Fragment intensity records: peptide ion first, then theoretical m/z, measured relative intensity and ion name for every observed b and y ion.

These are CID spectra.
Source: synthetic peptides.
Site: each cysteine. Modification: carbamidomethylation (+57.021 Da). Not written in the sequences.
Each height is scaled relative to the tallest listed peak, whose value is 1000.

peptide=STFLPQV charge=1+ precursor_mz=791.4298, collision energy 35
1. 336.155 [20] = b3
2. 343.198 [1000] = y3
3. 449.239 [40] = b4
4. 456.282 [60] = y4
5. 546.292 [20] = b5
6. 603.350 [60] = y5
7. 674.351 [100] = b6

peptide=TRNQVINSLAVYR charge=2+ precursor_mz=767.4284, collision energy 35
1. 258.156 [147] = b2
2. 338.182 [265] = y2
3. 354.706 [59] = y6++
4. 372.199 [177] = b3
5. 411.727 [59] = y7++
6. 437.251 [177] = y3
7. 457.246 [59] = b8++
8. 468.269 [59] = y8++
9. 500.258 [147] = b4
10. 508.288 [265] = y4
11. 513.788 [147] = b9++
12. 517.803 [29] = y9++
13. 549.307 [177] = b10++
14. 581.833 [59] = y10++
15. 598.841 [88] = b11++
16. 599.326 [206] = b5
17. 621.372 [500] = y5
18. 638.854 [59] = y11++
19. 680.373 [88] = b12++
20. 708.404 [500] = y6
21. 712.410 [353] = b6
22. 716.905 [206] = y12++
23. 822.447 [676] = y7
24. 826.453 [177] = b7
25. 913.485 [118] = b8
26. 935.531 [1000] = y8
27. 1026.569 [265] = b9
28. 1034.599 [441] = y9
29. 1097.606 [471] = b10
30. 1162.658 [265] = y10
31. 1196.675 [529] = b11
32. 1276.701 [618] = y11
33. 1359.738 [412] = b12

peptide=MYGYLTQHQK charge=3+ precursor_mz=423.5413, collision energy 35
1. 275.171 [10] = y2
2. 295.111 [90] = b2
3. 377.714 [20] = y6++
4. 412.230 [30] = y3
5. 459.246 [10] = y7++
6. 487.756 [1000] = y8++
7. 540.289 [10] = y4
8. 569.288 [700] = y9++
9. 641.337 [20] = y5

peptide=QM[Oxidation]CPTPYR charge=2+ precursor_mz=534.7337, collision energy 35
1. 276.101 [143] = b2
2. 397.187 [333] = y6++
3. 435.235 [1000] = y3
4. 436.132 [238] = b3
5. 633.336 [810] = y5
6. 634.232 [286] = b5
7. 793.366 [286] = y6

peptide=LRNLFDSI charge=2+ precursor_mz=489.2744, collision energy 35
1. 219.134 [383] = y2
2. 270.192 [167] = b2
3. 334.161 [233] = y3
4. 380.211 [33] = b6++
5. 384.235 [50] = b3
6. 423.727 [850] = b7++
7. 432.732 [67] = y7++
8. 481.229 [1000] = y4
9. 497.319 [400] = b4
10. 594.313 [17] = y5
11. 644.388 [767] = b5
12. 708.356 [83] = y6
13. 759.415 [717] = b6
14. 846.447 [733] = b7
15. 864.457 [33] = y7

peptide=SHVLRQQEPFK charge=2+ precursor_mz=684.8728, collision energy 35
1. 225.098 [140] = b2
2. 294.181 [60] = y2
3. 324.167 [150] = b3
4. 324.671 [20] = y5++
5. 391.234 [420] = y3
6. 425.238 [10] = b7++
7. 437.251 [20] = b4
8. 489.759 [60] = b8++
9. 520.277 [50] = y4
10. 538.286 [170] = b9++
11. 572.827 [80] = y9++
12. 593.352 [80] = b5
13. 611.820 [180] = b10++
14. 641.357 [50] = y10++
15. 648.335 [30] = y5
16. 721.410 [40] = b6
17. 776.394 [40] = y6
18. 849.469 [160] = b7
19. 932.495 [80] = y7
20. 978.512 [1000] = b8
21. 1045.579 [160] = y8
22. 1075.564 [10] = b9
23. 1144.647 [110] = y9
24. 1222.633 [60] = b10

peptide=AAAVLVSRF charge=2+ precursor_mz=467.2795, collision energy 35
1. 143.081 [20] = b2
2. 166.086 [290] = y1
3. 214.119 [60] = b3
4. 313.187 [150] = b4
5. 322.187 [120] = y2
6. 384.740 [500] = b8++
7. 396.242 [30] = y7++
8. 409.219 [190] = y3
9. 426.271 [240] = b5
10. 508.288 [340] = y4
11. 525.340 [170] = b6
12. 612.372 [100] = b7
13. 621.372 [340] = y5
14. 720.440 [60] = y6
15. 768.473 [1000] = b8
16. 791.477 [40] = y7

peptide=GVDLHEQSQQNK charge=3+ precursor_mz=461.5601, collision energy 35
1. 157.097 [40] = b2
2. 499.736 [20] = y8++
3. 556.278 [60] = y9++
4. 604.305 [40] = y5
5. 613.792 [1000] = y10++